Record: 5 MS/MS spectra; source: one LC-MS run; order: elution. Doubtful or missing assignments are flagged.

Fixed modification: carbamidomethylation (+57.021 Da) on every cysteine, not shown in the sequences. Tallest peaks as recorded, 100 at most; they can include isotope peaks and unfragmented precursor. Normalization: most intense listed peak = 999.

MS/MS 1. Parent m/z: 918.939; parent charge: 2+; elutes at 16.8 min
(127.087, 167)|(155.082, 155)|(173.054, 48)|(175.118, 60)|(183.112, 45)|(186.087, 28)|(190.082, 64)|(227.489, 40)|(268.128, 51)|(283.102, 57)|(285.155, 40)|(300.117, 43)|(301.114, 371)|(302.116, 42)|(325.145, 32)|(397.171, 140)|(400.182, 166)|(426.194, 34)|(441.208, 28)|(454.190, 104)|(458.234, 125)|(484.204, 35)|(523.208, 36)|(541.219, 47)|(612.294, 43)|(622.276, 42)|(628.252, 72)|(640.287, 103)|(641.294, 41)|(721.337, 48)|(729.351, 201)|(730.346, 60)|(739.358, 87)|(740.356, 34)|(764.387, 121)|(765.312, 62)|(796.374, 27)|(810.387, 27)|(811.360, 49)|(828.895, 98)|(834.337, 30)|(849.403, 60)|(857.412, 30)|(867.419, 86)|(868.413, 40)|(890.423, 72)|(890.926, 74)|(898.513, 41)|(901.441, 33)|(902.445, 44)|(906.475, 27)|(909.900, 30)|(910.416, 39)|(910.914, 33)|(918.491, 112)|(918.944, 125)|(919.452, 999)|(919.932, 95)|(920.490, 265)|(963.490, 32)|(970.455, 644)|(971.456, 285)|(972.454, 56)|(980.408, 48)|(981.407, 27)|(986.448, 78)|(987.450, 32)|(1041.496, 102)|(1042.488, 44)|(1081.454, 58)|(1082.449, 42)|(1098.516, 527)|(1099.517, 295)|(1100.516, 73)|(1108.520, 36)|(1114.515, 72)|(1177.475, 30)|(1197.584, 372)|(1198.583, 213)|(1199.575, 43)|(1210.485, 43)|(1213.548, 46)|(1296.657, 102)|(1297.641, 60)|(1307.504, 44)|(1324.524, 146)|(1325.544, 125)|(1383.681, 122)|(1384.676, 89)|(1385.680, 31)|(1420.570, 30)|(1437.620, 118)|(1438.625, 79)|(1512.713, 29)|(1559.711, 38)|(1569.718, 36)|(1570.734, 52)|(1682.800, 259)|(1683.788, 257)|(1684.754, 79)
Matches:
- GPP(ox)GESVVGAP(ox)GAP(ox)GTPGER (0.75)
Ion assignments: y1+ = 175.118, y4+ = 458.234, y7+ = 729.351, y9+ = 857.412, y10+ = 970.455, y11+ = 1041.496, y12+ = 1098.516, y13+ = 1197.584, y14+ = 1296.657, y15+ = 1383.681, y16+ = 1512.713, y17+ = 1569.718, y18+ = 1682.800, y19++ = 890.423, b2+ = 155.082, b3+ = 268.128, b4+ = 325.145, b5+ = 454.190, b6+ = 541.219, b7+ = 640.287, b8+ = 739.358, b9+ = 796.374, b10+ = 867.419, b13+ = 1108.520, y4-NH3+ = 441.208, b6-H2O+ = 523.208, b7-H2O+ = 622.276, b8-H2O+ = 721.337, b10-H2O+ = 849.403, a2+ = 127.087, a5+ = 426.194, a7+ = 612.294, precursor-NH3++ = 910.416, internal-P(ox)GE = 300.117, internal-PP(ox)GE = 397.171, internal-PP(ox)GES = 484.204, b7+ iso1 = 641.294, b8+ iso1 = 740.356, y19++ iso1 = 890.926, precursor-NH3++ iso1 = 910.914, y10+ iso1 = 971.456, y10+ iso2 = 972.454, y12+ iso1 = 1099.517, y12+ iso2 = 1100.516, y13+ iso1 = 1198.583, y15+ iso1 = 1384.676, y15+ iso2 = 1385.680, y17+ iso1 = 1570.734

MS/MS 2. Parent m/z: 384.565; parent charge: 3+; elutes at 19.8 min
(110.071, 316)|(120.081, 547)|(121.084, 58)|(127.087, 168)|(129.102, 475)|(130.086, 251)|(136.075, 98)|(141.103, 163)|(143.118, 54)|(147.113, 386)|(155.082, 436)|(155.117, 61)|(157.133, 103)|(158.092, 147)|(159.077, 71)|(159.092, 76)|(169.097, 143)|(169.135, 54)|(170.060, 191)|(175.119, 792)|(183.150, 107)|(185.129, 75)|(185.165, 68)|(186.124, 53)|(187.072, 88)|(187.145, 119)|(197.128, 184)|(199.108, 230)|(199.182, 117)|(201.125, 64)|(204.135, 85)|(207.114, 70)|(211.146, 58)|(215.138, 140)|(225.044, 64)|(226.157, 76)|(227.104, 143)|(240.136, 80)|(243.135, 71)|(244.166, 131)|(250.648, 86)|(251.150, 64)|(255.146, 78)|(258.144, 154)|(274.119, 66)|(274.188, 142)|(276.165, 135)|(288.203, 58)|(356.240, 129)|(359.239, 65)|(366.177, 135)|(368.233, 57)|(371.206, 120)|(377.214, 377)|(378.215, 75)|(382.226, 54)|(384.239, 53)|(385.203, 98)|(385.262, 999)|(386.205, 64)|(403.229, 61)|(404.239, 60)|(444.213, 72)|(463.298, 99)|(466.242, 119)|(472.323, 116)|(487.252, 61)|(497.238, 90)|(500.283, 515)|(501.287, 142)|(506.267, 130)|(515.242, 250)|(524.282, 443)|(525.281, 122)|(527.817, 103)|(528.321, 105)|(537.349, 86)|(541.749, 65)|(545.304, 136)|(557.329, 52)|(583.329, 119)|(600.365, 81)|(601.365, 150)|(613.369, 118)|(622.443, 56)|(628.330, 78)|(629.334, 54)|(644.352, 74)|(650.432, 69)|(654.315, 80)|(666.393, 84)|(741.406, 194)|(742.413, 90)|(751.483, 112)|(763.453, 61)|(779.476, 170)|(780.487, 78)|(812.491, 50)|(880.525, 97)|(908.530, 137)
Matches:
- PELVRPALEK (0.85)
Intensity explained: 15%
Ion assignments: y1+ = 147.113, y5+ = 557.329, y7+ = 812.491, y8++ = 463.298, y9++ = 527.817, b2+ = 227.104, b7+ = 763.453, b7++ = 382.226, y1-H2O+ = 129.102, y1-NH3+ = 130.086, y2-H2O+ = 258.144, a2+ = 199.108, y9++ iso1 = 528.321

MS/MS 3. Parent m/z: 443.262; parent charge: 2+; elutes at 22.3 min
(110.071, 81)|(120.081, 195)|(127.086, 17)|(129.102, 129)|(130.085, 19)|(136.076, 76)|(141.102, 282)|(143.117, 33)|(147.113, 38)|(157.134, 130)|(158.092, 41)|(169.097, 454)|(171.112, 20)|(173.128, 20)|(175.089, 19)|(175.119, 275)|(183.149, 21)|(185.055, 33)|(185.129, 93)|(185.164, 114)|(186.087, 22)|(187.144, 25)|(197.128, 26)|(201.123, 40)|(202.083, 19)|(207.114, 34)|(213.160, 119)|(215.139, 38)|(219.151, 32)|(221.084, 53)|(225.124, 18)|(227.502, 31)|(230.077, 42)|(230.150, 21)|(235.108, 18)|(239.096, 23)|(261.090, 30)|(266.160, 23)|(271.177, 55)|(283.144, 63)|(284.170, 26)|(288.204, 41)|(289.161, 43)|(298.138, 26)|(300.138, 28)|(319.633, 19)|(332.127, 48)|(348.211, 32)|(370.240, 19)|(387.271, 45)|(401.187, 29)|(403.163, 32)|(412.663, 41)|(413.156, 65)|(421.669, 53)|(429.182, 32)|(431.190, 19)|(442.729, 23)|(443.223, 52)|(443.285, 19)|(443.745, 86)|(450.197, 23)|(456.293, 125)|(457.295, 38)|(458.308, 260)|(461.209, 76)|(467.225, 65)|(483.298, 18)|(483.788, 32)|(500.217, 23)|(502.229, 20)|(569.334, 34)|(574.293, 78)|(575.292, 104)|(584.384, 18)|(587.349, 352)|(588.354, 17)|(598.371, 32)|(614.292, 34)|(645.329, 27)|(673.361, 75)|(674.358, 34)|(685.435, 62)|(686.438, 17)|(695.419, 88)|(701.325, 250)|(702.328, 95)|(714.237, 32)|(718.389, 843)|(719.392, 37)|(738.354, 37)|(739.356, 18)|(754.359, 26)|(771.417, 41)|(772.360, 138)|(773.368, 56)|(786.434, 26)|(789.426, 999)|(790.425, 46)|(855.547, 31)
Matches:
- VLVIGN(deam)GGR (0.80)
Ion assignments: y1+ = 175.119, y3+ = 289.161, y5+ = 461.209, y6+ = 574.293, y7+ = 673.361, b2+ = 213.160, y1-NH3+ = 158.092, a2+ = 185.164

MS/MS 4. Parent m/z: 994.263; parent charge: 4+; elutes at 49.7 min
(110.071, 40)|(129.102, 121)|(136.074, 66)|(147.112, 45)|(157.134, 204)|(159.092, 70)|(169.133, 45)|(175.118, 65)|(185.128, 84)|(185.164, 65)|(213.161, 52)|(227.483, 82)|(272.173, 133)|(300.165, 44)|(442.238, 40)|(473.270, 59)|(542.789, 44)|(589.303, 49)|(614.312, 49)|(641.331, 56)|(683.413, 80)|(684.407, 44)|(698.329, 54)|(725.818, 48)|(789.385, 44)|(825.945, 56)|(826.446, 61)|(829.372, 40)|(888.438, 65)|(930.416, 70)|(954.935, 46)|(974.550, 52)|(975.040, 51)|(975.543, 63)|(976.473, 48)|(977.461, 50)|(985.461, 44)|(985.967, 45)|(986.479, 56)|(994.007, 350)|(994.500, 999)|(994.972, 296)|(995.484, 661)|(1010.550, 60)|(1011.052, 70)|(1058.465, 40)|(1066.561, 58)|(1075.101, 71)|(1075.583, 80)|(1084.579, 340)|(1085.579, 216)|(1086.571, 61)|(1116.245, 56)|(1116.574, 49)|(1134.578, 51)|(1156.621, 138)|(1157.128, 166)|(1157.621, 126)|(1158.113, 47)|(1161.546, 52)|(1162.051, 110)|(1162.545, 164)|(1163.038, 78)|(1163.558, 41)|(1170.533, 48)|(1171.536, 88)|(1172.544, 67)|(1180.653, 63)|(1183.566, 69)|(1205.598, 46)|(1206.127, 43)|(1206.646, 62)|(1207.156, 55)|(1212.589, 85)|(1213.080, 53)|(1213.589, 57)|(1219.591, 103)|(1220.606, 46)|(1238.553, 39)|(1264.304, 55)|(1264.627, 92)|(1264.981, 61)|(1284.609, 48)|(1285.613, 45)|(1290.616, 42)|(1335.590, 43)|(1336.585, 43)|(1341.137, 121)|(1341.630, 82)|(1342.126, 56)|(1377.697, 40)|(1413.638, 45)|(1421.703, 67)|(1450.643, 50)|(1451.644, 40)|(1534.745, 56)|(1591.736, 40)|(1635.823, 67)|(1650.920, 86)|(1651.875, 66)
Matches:
- AISNNEADAVTLDGGLVYEAGLKPNNLKPVVAEFHGTK, carrying a sodium ion in place of a proton (+21.982 Da) at an undetermined site (0.40)
Ion assignments: y1+ = 147.112, y4+ = 442.238, y5+ = 589.303, y7+ = 789.385, y8+ = 888.438, y10+ = 1084.579, y10++ = 542.789, y15+ = 1650.920, y15++ = 825.945, y18++ = 975.040, y19++ = 1010.550, y20++ = 1075.101, y21++ = 1156.621, b2+ = 185.128, b15+ = 1450.643, y1-H2O+ = 129.102, y10-H2O+ = 1066.561, a2+ = 157.134, imm H = 110.071, imm Y = 136.074, y15++ iso1 = 826.446, y18++ iso1 = 975.543, y19++ iso1 = 1011.052, y10+ iso1 = 1085.579, y21++ iso1 = 1157.128, y21++ iso2 = 1157.621, y21++ iso3 = 1158.113, b15+ iso1 = 1451.644

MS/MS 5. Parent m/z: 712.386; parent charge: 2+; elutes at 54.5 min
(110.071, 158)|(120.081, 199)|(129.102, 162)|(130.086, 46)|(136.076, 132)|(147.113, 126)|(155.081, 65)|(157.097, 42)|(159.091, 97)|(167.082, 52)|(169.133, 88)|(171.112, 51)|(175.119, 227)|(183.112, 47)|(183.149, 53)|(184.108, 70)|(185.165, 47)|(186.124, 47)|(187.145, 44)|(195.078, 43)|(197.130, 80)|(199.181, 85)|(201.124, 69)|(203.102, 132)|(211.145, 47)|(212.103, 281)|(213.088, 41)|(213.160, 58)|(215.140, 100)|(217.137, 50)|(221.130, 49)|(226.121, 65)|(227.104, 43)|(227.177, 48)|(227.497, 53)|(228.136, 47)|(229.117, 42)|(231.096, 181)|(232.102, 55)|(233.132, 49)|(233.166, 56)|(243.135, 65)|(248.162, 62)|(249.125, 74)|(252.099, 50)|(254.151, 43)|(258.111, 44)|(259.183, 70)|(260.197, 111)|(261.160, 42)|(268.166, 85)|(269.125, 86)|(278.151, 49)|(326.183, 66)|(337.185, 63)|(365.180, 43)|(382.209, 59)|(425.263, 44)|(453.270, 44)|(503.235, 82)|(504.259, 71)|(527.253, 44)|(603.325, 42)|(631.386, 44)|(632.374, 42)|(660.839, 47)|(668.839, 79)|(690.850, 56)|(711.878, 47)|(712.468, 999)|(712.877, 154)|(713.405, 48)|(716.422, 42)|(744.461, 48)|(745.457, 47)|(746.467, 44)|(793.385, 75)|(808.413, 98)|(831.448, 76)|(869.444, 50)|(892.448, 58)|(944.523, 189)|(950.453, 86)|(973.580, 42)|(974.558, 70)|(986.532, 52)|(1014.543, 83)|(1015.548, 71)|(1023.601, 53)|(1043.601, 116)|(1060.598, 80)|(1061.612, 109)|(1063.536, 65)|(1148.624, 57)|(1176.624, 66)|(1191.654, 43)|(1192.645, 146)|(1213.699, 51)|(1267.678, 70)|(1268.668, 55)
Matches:
- GVDEATIIEILTK with a sodium ion in place of a proton (+21.982 Da) (unlocalised) (0.30)
Ion assignments: y1+ = 147.113, y2+ = 248.162, y9+ = 1023.601, y11+ = 1267.678, b2+ = 157.097, b9+ = 950.453, b10+ = 1063.536, b11+ = 1176.624, y1-NH3+ = 130.086, a2+ = 129.102, a11+ = 1148.624

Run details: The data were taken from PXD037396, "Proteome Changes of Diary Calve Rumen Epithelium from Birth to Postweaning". Material from Bos taurus was analysed. Recorded for this sample: strain: Holstein; material: rumen epithelium. Enzyme: trypsin. Data were collected with HCD fragmentation on Q Exactive HF.